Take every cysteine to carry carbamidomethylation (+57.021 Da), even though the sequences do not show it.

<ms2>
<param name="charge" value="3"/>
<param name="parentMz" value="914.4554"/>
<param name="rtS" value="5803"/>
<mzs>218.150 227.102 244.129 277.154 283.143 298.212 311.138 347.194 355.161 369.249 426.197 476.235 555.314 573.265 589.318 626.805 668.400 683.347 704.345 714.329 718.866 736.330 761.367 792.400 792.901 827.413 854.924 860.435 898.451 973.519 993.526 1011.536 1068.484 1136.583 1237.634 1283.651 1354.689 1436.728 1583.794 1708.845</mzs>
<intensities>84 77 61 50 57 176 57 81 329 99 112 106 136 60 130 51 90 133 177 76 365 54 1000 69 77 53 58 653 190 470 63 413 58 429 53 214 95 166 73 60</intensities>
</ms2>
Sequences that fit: no peptide assigned

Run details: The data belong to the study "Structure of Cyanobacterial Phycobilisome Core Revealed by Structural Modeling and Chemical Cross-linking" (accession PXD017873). The specimen is from Synechocystis sp. PCC 6803 substr. GT-S. The sample: treatment: BS3 chemical cross-linking. Peptides were produced with trypsin as the protease. Measurements were performed with Q Exactive HF as the instrument.